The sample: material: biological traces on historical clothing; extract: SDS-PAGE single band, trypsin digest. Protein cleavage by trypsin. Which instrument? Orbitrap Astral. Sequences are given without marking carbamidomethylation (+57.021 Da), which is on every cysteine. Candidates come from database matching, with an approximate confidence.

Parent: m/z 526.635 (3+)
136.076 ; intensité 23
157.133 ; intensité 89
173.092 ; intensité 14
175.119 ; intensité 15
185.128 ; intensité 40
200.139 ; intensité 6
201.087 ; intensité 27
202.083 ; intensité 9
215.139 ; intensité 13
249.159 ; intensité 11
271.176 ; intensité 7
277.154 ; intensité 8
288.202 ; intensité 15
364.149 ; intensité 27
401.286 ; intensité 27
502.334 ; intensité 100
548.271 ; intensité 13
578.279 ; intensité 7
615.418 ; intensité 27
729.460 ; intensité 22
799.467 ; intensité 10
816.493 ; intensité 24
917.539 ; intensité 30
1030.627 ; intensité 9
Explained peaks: 175.12 y1 | 288.20 y2 | 401.29 y3 | 502.33 y4 | 615.42 y5 | 729.46 y6 | 816.49 y7 | 917.54 y8 | 1030.63 y9 | 185.13 b2 | 548.27 b5 | 271.18 y2-NH3 | 799.47 y7-NH3 | 157.13 a2 | 173.09 internal AE-CO | 201.09 internal AE | 202.08 internal SN | 215.14 internal LT | 249.16 internal YL-CO | 277.15 internal YL | 364.15 internal AEY | 136.08 imm. Y
Sequences that fit:
#1 AIAEYLTSNITLLR, confident
PTMs: none | Theoretical neutral mass: 1576.8825 Da | Matched intensity: 98% | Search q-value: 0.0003 | Observed mass: 1576.883 Da | Stretches of unproven order: A1-I2, A3-Y5